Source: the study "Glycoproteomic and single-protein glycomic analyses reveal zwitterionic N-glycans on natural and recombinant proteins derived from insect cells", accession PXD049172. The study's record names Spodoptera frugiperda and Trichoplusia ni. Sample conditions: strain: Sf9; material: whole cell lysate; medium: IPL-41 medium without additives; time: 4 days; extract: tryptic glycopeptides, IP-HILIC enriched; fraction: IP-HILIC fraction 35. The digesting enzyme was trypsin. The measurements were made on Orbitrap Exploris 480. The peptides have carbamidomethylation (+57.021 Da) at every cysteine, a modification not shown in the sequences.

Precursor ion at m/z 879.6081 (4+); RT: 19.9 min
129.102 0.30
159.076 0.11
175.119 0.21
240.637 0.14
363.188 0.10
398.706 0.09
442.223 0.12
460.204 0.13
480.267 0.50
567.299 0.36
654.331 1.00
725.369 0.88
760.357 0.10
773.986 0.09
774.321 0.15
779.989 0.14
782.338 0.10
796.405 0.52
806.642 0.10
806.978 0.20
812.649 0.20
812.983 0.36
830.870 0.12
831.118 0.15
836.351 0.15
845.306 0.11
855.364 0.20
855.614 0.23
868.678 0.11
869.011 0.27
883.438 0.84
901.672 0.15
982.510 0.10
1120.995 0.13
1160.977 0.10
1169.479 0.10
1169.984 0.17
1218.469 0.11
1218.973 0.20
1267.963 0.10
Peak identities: y6 at 654.33, y7 at 725.37, y9 at 883.44, y8 at 796.41, y4 at 480.27, y5 at 567.30, y1 at 175.12, b23-H3PO4++ isotope at 1218.97, y4++ at 240.64, b4 at 460.20, y9++ at 442.22, b23+++ at 845.31, b23-H3PO4++ at 1218.47, internal-SA at 159.08, y10 at 982.51, b7 at 760.36, y7++ at 363.19, y8++ at 398.71
ID: KDTDGSRPS(ph)SALS(ph)SRS(ph)DDGGTTDVSAASSPAHR [0.15]; else KDTDGSRPS(ph)SALS(ph)S(ph)RSDDGGTTDVSAASSPAHR [0.15]; else KDTDGSRPS(ph)S(ph)ALS(ph)SRSDDGGTTDVSAASSPAHR [0.15]; else KDTDGSRPS(ph)SALSSRS(ph)DDGGT(ph)TDVSAASSPAHR [0.05]